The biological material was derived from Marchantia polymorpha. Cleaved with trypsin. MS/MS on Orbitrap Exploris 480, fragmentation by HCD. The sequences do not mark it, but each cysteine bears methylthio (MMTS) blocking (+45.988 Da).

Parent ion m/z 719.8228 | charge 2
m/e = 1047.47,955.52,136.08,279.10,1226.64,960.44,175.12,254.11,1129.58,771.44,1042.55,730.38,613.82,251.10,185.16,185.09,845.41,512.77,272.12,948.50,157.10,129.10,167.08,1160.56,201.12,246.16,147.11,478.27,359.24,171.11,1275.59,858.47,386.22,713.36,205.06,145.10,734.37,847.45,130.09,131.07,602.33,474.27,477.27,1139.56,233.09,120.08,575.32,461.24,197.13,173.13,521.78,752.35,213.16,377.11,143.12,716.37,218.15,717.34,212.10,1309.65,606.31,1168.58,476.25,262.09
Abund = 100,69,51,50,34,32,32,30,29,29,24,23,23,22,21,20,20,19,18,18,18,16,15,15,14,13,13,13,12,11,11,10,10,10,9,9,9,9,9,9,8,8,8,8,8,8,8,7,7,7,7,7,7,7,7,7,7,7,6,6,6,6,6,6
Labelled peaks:
1047.47	y9+
136.08	imm(Y)
279.10	b2+
960.44	y8+
175.12	y1+
730.38	y6+
251.10	a2+
845.41	y7+
1160.56	y10+
246.16	y2+
359.24	y3+
1275.59	y11+
713.36	y6-NH3+
602.33	y5+
474.27	y4+
ID: YDISDDQQDIAR
Confidence in the match: very high, 99%
Mods: none
Molecular formula: C59H91N17O25
Matched intensity: 38%
Measured neutral mass: 1437.631 Da
Specificity: one end was not made by the enzyme
Order not fixed by the main ion series: none